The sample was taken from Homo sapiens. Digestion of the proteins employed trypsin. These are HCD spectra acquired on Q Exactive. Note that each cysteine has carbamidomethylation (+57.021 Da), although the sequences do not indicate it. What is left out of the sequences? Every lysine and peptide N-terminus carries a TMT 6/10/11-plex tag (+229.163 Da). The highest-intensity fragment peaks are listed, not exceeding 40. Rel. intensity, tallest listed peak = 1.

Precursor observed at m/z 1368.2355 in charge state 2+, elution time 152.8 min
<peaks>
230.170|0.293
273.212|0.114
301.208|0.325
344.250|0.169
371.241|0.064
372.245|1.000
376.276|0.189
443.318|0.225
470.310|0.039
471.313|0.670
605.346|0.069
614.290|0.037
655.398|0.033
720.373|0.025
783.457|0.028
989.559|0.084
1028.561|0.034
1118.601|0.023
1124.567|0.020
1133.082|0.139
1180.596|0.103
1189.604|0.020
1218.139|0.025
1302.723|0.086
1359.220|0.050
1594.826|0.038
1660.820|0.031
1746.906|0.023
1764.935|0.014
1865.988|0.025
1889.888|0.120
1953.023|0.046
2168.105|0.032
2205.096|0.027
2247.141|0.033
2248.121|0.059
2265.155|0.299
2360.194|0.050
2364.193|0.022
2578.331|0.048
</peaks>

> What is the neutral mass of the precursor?
2734.456 Da, i.e. (m/z − 1.00728) × 2.

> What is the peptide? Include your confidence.
- AAVPSGASTGIYEALELRDNDK - 0.99

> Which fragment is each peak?
376.276  y1
605.346  y3
720.373  y4
989.559  y6
1118.601  y7
1302.723  y9
1594.826  y11
1764.935  y13
1865.988  y14
1953.023  y15
2168.105  y18
2265.155  y19
1133.082  y19^2
1218.139  y21^2
301.208  b1
372.245  b2
471.313  b3
655.398  b5
783.457  b7
1028.561  b10
1746.906  b16
2360.194  b21
1180.596  b21^2
2247.141  y19-H2O
2248.121  y19-NH3
1124.567  y19-NH3^2
273.212  a1
344.250  a2
443.318  a3
1359.220  parent-H2O^2
230.170  intact tag

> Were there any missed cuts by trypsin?
1 in total, after R18.